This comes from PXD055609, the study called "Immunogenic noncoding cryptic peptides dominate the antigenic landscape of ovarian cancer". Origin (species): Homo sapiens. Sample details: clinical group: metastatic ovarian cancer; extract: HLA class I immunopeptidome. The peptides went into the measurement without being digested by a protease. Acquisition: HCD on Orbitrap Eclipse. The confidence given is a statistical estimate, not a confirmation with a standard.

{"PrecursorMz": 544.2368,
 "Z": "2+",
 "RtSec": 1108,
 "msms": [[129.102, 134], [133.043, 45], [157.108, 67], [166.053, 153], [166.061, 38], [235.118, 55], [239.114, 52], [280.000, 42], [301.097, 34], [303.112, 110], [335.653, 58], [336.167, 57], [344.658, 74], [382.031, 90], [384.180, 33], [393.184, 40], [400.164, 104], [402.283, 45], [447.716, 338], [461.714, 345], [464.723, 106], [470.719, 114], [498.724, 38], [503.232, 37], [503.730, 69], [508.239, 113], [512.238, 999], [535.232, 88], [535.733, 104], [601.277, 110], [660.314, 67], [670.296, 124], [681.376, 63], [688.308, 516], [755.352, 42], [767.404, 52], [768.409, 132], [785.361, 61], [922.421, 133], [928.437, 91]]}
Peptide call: RPMSESPHM(ox)
P(correct): 99%
Molecular formula: C43H70N14O15S2 | Bond coverage: 4 of 8 | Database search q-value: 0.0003 | Order not shown by the fragments: R1-E5
Peak labels:
m/z 512.238: precursor-CH4SO^2
m/z 688.308: b_6
m/z 461.714: b_8^2
m/z 166.053: y_1
m/z 922.421: b_8
m/z 670.296: b_6-H2O
m/z 601.277: b_5
m/z 303.112: y_2
m/z 400.164: y_3
m/z 535.733: precursor-H2O^2+i
m/z 535.232: precursor-H2O^2
m/z 344.658: b_6^2
m/z 660.314: a_6
m/z 785.361: b_7
m/z 335.653: b_6-H2O^2
m/z 336.167: y_3-CH4SO
m/z 235.118: int(PH)
m/z 239.114: y_2-CH4SO
m/z 393.184: b_7^2
m/z 384.180: b_7-H2O^2